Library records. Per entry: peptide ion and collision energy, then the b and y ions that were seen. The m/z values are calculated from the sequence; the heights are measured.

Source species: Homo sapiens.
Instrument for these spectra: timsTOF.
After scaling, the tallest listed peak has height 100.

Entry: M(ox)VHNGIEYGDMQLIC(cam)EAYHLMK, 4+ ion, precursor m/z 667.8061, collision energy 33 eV
247.111 100 b2
278.153 23 y2
391.237 30 y3
399.184 31 b7 2+
526.239 50 y8 2+
528.296 48 y4
555.234 36 b5
566.740 57 b10 2+
582.781 51 y9 2+
639.323 39 y10 2+
668.318 73 b6
691.360 28 y5
696.290 29 b12 2+
703.352 92 y11 2+
762.397 27 y6
768.872 36 y12 2+
797.361 100 b7
854.896 31 y14 2+
891.439 22 y7
936.428 71 y15 2+
960.424 27 b8
1000.949 29 y16 2+
1051.470 35 y8
1132.473 36 b10
1164.554 20 y9
1263.513 31 b11
1277.638 16 y10

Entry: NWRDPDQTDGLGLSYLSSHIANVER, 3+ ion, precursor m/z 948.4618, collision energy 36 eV
403.230 47 y3
517.273 34 y4
572.258 45 b4
588.310 43 y5
688.352 82 y12 2+
701.394 38 y6
773.405 81 y14 2+
778.360 97 b14 2+
784.337 56 b6
838.453 37 y7
858.457 100 y16 2+
912.396 76 b7
916.434 48 b16 2+
925.485 27 y8
1003.466 42 b18 2+
1012.517 42 y9
1125.601 33 y10
1128.470 23 b9
1128.538 96 b20 2+
1136.564 72 y21 2+
1298.576 24 b11
1335.133 61 b24 2+
1545.802 24 y14
1555.714 31 b14
1658.886 17 y15

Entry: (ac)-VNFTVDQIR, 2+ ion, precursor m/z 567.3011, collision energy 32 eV
256.129 36 b2
288.203 48 y2
403.198 27 b3
416.262 76 y3
531.289 11 y4
630.357 72 y5
731.405 100 y6
878.473 65 y7
959.483 22 b8
992.516 26 y8

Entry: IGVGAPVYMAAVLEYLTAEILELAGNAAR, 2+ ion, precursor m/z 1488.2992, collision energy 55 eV
431.236 40 y4
488.258 51 y5
594.361 22 b7
672.379 100 y7
757.424 56 b8
801.421 25 y8
1030.539 23 b11
1227.669 16 y12
1328.717 17 y13
1441.801 23 y14

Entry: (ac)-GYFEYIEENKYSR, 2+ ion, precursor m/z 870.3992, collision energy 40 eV
410.171 62 b3
425.214 43 y3
539.214 39 b4
667.352 100 y5
702.277 72 b5
925.437 46 y7
1038.521 90 y8
1201.585 32 y9
1330.627 41 y10

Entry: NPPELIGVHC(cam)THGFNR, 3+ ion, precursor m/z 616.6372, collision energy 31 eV
309.156 16 b3
479.261 19 b9 2+
493.252 17 y4
514.728 28 y8 2+
564.262 23 y9 2+
592.773 21 y10 2+
630.311 15 y5
649.315 18 y11 2+
664.366 7 b6
705.857 19 y12 2+
706.841 21 b13 2+
731.358 16 y6
818.904 100 y14 2+
820.456 7 b8
867.431 20 y15 2+
891.389 12 y7
1028.448 7 y8
1184.538 20 y10
1297.622 9 y11

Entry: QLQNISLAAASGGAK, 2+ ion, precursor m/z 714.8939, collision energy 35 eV
218.150 34 y2
242.150 53 b2
370.208 53 b3
419.225 56 y5
484.251 84 b4
490.262 19 y6
561.299 30 y7
597.336 53 b5
632.336 100 y8
684.367 16 b6
745.420 38 y9
797.452 47 b7
832.452 70 y10
945.536 46 y11
1059.579 40 y12
1187.638 28 y13

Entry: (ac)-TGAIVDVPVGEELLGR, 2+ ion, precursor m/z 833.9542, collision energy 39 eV
272.124 39 b3
345.224 12 y3
385.208 100 b4
458.309 14 y4
484.277 30 b5
587.351 8 y5
599.304 35 b6
698.372 23 b7
716.394 8 y6
773.415 12 y7
872.484 16 y8
951.515 10 b10
969.536 36 y9
1068.605 17 y10
1183.632 14 y11
1282.700 16 y12
1322.684 5 b13
1395.784 13 y13

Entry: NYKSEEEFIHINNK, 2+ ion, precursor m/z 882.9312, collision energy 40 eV
261.156 100 y2
375.199 56 y3
488.283 75 y4
751.326 71 b6
885.494 52 y7
1014.537 67 y8
1272.622 29 y10
1277.580 48 b10
1359.654 48 y11
1390.664 71 b11

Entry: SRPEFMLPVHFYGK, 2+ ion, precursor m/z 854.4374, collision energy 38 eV
367.198 42 y3
470.236 100 b4
514.266 93 y4
617.304 79 b5
651.325 47 y5
748.345 42 b6
750.393 34 y6
847.446 40 y7
861.429 68 b7
1057.550 51 b9
1194.609 74 b10
1238.639 28 y10
1464.734 32 y12

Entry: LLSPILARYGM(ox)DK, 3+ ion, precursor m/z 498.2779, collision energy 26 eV
411.260 100 b4
524.344 37 b5
637.428 100 b6
673.860 68 b12 2+
690.371 88 y12 2+
856.398 67 y7
969.482 71 y8
1082.566 31 y9

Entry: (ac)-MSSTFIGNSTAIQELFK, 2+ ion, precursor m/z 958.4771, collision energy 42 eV
294.181 65 y2
348.122 35 b3
407.265 100 y3
449.170 51 b4
596.238 39 b5
664.366 41 y5
709.323 48 b6
777.451 18 y6
848.488 58 y7
880.387 27 b8
949.535 38 y8
1036.567 45 y9
1068.467 30 b10
1139.504 43 b11
1150.610 59 y10
1207.632 20 y11
1320.716 41 y12
1467.784 36 y13

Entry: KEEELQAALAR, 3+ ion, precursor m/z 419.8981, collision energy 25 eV
246.156 71 y2
359.240 55 y3
379.190 66 b6 2+
430.277 68 y4
501.314 96 y5
506.769 44 b9 2+
516.230 67 b4
565.296 38 y10 2+
629.314 100 b5
629.373 24 y6
757.373 34 b6
828.410 36 b7

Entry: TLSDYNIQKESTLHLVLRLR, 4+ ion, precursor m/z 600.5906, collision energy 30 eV
215.139 76 b2
302.171 60 b3
453.803 49 y7 2+
557.388 70 y4
560.869 49 y9 2+
580.261 36 b5
604.385 88 y10 2+
656.457 67 y5
668.907 59 y11 2+
694.304 44 b6
732.954 100 y12 2+
769.541 36 y6
796.983 71 y13 2+
853.525 79 y14 2+
910.547 80 y15 2+
992.079 60 y16 2+